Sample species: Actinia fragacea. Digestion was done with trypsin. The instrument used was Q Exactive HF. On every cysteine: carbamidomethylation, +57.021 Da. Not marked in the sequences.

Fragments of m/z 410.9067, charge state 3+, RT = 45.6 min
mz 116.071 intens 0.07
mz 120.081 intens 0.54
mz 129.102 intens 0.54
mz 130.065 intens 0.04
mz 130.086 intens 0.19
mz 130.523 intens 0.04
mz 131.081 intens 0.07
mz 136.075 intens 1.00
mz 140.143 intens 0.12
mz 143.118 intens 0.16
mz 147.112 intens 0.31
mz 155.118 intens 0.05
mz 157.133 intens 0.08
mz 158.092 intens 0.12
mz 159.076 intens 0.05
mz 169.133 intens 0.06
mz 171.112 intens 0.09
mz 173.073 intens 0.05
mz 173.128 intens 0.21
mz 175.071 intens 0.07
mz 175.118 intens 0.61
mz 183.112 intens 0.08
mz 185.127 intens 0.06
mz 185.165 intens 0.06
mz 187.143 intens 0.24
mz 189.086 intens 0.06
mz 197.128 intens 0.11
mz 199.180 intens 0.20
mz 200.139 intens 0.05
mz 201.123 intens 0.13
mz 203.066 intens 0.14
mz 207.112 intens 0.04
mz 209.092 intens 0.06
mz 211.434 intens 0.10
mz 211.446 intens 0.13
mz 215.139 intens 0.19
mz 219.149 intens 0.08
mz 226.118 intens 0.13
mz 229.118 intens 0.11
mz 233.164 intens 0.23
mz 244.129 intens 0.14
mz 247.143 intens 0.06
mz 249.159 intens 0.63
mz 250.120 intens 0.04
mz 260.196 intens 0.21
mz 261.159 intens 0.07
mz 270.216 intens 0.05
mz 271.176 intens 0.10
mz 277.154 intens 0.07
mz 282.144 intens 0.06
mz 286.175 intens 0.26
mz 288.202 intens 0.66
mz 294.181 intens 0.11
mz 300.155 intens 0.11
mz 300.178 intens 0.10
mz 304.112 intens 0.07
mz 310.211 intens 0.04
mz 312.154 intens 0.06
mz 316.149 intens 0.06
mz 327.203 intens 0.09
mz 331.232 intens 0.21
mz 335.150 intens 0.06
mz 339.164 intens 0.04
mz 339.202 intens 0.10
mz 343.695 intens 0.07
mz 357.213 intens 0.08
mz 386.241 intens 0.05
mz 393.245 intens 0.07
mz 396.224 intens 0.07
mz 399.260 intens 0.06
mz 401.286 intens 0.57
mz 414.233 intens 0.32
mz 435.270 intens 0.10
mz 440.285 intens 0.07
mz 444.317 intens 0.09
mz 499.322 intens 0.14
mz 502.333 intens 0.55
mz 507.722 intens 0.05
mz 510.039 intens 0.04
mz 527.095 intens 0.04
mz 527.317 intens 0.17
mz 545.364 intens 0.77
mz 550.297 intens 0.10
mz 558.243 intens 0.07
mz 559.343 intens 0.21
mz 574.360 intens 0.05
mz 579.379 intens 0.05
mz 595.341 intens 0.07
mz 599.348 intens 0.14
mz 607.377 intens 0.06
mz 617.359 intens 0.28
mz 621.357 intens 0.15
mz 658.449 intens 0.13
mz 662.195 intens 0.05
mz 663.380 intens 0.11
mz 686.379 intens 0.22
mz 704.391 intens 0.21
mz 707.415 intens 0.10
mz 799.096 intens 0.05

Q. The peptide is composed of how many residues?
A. 11 residues in total.

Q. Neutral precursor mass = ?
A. 1229.698 Da, i.e. (m/z − 1.00728) × 3.

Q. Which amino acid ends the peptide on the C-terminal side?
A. That is arginine (R).

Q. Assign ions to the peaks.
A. y1 at 175.118 | y2 at 288.202 | y3 at 401.286 | y4 at 502.333 | y5 at 617.359 | y6 at 704.391 | b2 at 244.129 | b3 at 357.213 | b4 at 414.233 | b5 at 527.317 | y1-NH3 at 158.092 | y2-NH3 at 271.176 | y5-H2O at 599.348 | y5-H2O²⁺ at 300.178 | y6-H2O at 686.379 | y6-H2O²⁺ at 343.695 | b2-H2O at 226.118 | b3-H2O at 339.202 | b4-H2O at 396.224 | a4 at 386.241 | a5 at 499.322 | int. SDT at 304.112 | int. ISD at 316.149

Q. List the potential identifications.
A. DKLGISDTLIR
Estimated confidence: firm
Likely also present: YITLALK, charge 2, m/z 411.26; its peaks: y1 at 147.112 | y2 at 260.196 | b2 at 277.154 | y3 at 331.232 | y4 at 444.317 | y5 at 545.364 | y6 at 658.449